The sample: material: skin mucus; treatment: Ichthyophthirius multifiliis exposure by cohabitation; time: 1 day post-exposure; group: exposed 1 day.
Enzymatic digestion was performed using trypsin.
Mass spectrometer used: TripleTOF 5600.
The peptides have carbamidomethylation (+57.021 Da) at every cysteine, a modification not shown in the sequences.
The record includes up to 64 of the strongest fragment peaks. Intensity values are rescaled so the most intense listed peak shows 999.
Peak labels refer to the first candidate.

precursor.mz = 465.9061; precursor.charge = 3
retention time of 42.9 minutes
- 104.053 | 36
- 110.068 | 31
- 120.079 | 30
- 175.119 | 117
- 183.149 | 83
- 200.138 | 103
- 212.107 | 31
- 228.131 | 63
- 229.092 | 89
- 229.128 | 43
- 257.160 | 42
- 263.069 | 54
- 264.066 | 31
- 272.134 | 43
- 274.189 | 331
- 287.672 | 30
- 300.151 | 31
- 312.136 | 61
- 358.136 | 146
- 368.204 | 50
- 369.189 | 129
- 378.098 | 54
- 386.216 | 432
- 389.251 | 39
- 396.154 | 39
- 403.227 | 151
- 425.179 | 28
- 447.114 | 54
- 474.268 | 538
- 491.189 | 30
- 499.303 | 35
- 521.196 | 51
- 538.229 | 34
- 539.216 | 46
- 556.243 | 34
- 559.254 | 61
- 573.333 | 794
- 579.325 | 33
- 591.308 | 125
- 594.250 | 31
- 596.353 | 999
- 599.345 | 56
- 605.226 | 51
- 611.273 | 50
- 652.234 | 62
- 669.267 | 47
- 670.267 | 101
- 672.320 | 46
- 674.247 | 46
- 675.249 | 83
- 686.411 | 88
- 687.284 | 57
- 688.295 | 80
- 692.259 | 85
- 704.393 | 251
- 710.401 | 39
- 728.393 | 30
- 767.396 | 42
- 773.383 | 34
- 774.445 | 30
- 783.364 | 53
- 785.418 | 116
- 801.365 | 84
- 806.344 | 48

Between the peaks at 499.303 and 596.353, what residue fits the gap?
Observed difference: 97.050. Matching residue: proline (P). Residue mass: 97.053.

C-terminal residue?
R, that is, arginine.

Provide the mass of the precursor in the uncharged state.
From (m/z − 1.00728) × 3 we get 1394.696 Da.

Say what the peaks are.
104.053 immonium M | 175.119 y1 | 229.092 b2 | 272.134 y2-NH3 | 358.136 b3 | 368.204 y3-H2O | 369.189 y3-NH3 | 386.216 y3 | 499.303 y4 | 538.229 b5-H2O | 539.216 b5-NH3 | 556.243 b5 | 579.325 y5-NH3 | 596.353 y5 | 669.267 b6-H2O | 687.284 b6

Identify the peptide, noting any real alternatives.
NNEPTMIPIPNR
Conf.: 0.99

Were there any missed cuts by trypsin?
None were missed.

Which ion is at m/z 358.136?
That peak, m/z 358.136, is b3: the first 3 residues (NNE), charge 1+.